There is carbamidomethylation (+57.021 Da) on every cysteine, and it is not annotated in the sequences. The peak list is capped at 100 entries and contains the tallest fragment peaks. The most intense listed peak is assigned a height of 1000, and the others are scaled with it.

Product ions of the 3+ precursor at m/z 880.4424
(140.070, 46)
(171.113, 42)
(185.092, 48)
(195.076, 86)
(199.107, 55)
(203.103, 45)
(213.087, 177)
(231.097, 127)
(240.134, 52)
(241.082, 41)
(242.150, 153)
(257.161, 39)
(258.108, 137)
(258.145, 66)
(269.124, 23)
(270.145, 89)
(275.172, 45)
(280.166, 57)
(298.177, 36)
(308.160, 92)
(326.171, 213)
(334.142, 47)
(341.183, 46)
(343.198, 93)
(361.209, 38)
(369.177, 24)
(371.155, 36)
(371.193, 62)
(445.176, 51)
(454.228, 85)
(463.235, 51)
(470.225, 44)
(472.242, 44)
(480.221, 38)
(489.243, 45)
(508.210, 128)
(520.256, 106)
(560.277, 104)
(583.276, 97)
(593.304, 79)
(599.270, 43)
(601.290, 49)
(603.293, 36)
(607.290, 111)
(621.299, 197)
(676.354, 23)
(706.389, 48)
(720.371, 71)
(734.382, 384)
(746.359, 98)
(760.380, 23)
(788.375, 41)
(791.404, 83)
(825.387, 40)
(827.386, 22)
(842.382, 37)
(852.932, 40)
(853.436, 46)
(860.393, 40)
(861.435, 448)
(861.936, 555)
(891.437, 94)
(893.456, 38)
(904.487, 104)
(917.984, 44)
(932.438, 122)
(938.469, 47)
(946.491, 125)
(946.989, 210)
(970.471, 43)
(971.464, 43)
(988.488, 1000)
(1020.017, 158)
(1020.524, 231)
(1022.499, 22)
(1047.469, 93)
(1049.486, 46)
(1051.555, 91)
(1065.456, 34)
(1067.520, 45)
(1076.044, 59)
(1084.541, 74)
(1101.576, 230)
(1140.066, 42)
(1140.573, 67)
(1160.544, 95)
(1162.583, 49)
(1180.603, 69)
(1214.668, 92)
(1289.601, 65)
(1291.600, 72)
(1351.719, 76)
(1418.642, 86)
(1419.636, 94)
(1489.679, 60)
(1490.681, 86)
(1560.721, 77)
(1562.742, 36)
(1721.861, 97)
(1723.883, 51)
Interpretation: ETLQEFGLPGSEHLLPGNLSGGMQK 0.99
Mods: none; Formula: C115H183N31O38S; Monoisotopic mass: 2638.3061 Da; Mass error: -0.3 ppm; Intensity explained: 62%; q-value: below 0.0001; From protein: ABC transporter ATP-binding protein (B9G79_02410, A0A1Z3N4V9); Organism: Bdellovibrio bacteriovorus; Residues the ladder does not order: E1-T2, L3-Q4, P9-E12, G17-N18, G22-M23, Q24-K25
Labelled peaks: [(171.11, "GL internal"), (203.10, "a2"), (213.09, "b2-H2O"), (231.10, "b2"), (242.15, "LQ internal"), (257.16, "y2-H2O"), (258.11, "QE internal"), (258.15, "y2-NH3"), (269.12, "PGN internal"), (275.17, "y2"), (326.17, "b3-H2O"), (334.14, "EFG internal"), (343.20, "TLQ internal"), (371.16, "PGSE internal"), (371.19, "LQE internal"), (454.23, "b4-H2O"), (463.24, "y4"), (472.24, "b4"), (520.26, "y5"), (583.28, "b5-H2O"), (601.29, "b5"), (607.29, "y6"), (621.30, "PGSEHL internal"), (676.35, "y13(2+)"), (720.37, "y7"), (852.93, "y17-NH3(2+)"), (853.44, "y17-NH3(2+) M+1"), (861.44, "y17(2+)"), (861.94, "y17(2+) M+1"), (891.44, "y9"), (917.98, "y18(2+)"), (946.49, "y19(2+)"), (946.99, "y19(2+) M+1"), (970.47, "y10-H2O"), (971.46, "y10-NH3"), (988.49, "y10"), (1020.02, "y20(2+)"), (1020.52, "y20(2+) M+1"), (1076.04, "y21-NH3(2+)"), (1084.54, "y21(2+)"), (1101.58, "y11"), (1140.07, "y22-NH3(2+)"), (1140.57, "y22-NH3(2+) M+1"), (1214.67, "y12"), (1351.72, "y13"), (1721.86, "y17")]

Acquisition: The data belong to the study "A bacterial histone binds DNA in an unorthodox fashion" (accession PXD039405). The peptides result from digestion with trypsin. The fragmentation method was HCD.